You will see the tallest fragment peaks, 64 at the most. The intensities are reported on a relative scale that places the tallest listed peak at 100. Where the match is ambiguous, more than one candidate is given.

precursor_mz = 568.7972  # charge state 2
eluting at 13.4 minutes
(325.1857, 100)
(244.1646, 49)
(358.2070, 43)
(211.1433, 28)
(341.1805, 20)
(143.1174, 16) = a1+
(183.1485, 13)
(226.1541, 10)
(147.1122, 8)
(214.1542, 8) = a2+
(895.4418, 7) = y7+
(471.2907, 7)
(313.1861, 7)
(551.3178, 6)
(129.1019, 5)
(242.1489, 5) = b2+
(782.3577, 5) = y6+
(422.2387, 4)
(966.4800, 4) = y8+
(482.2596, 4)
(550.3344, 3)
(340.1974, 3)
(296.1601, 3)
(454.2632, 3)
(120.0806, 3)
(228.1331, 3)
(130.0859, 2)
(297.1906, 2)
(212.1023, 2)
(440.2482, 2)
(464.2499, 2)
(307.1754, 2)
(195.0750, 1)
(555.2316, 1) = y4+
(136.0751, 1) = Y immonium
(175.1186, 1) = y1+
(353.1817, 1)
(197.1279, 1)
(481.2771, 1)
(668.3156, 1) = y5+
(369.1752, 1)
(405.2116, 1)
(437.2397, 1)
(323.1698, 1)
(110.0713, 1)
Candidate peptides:
1. [Carbamidomethyl]-IAINIC[Carbamidomethyl]YGR (confidence 0.40)
Precursor neutral mass: 1135.580 Da

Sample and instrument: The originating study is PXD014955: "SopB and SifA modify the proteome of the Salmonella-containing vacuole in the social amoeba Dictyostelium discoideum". The study's record names Dictyostelium discoideum and Salmonella enterica subsp. enterica serovar Typhimurium str. 14028S. Sample conditions: fraction: gel slice 6. Protease: trypsin. Instrument: Q Exactive; fragmentation: HCD.